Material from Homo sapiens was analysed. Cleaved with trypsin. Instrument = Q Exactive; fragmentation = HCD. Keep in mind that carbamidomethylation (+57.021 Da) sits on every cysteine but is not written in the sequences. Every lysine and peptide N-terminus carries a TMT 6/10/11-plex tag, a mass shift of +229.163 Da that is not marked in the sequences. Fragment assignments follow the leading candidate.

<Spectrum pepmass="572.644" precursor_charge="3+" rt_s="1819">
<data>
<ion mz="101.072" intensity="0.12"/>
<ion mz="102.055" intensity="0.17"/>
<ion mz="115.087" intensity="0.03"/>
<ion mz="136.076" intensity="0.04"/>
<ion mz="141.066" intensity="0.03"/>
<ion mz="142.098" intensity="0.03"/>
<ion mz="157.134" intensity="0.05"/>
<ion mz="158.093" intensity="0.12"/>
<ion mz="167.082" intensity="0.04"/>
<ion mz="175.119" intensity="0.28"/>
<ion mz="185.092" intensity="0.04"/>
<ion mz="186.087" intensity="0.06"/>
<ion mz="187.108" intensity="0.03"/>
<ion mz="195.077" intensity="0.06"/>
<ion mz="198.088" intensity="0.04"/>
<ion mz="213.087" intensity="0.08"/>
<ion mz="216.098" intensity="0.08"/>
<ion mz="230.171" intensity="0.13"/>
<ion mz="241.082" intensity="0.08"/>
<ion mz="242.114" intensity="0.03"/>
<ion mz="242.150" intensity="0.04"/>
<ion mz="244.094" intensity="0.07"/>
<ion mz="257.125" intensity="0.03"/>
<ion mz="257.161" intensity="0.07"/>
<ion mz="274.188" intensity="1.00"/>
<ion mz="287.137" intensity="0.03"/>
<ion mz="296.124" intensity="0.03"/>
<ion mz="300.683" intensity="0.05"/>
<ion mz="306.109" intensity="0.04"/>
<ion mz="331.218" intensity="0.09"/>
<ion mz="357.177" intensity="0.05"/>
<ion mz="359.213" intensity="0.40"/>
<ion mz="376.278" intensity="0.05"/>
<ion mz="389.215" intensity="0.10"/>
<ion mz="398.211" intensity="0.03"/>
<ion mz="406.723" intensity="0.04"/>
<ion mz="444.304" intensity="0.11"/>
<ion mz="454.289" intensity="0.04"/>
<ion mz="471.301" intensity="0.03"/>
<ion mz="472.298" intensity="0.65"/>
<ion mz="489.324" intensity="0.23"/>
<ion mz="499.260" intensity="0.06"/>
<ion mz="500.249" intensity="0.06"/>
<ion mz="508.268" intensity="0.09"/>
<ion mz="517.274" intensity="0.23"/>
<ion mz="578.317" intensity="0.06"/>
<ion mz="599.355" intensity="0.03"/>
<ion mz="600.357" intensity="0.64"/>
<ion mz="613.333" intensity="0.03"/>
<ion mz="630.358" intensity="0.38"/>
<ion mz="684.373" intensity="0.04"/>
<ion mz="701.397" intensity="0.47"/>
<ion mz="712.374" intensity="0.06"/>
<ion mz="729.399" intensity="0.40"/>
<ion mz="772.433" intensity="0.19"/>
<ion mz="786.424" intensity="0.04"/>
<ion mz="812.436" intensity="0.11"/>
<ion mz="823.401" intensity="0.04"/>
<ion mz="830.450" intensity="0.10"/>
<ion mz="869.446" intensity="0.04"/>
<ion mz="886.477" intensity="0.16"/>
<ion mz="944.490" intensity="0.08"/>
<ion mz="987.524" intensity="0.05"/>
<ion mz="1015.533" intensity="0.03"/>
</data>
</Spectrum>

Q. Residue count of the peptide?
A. Length: 13 residues.

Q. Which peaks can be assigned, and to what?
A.
- y1+ +R, 175.12
- y2+ +V, 274.19
- y3+ +D, 389.22
- y4+ +Q, 517.27
- y5+ +L, 630.36
- y6+ +A, 701.40
- y7+ +A, 772.43
- y8+ +N, 886.48
- y9+ +T, 987.52
- b1+ +E, 359.21
- b2+ +L, 472.30
- b3+ +Q, 600.36
- b4+ +E, 729.40
- b5+ +T, 830.45
- b6+ +N, 944.49
- b7+ +A, 1015.53
- y1-NH3+, 158.09
- y2-NH3+, 257.16
- y4-H2O+, 499.26
- y4-NH3+, 500.25
- y5-NH3+, 613.33
- y6-NH3+, 684.37
- y8-NH3+, 869.45
- b2-H2O+, 454.29
- b4-NH3+, 712.37
- b5-H2O+, 812.44
- a1+, 331.22
- a2+, 444.30
- internal NA, 186.09
- internal TN-H2O, 198.09
- internal TN, 216.10
- internal LQ, 242.15
- internal QD, 244.09
- internal NAA, 257.13
- internal TNA, 287.14
- internal LQD, 357.18
- imm Q, 101.07
- imm E, 102.06
- cleaved tag, 230.17

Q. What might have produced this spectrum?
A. ELQETNAALQDVR
Confidence in the match: very high

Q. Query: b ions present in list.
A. b1, b2, b3, b4, b5, b6 and b7.

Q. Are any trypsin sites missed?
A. No site was missed.

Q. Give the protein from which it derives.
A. Cartilage oligomeric matrix protein (COMP, P49747), residues 37 to 49.

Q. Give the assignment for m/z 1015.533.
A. For m/z 1015.533, the assignment is b7+: the first 7 residues (ELQETNA), charge 1+.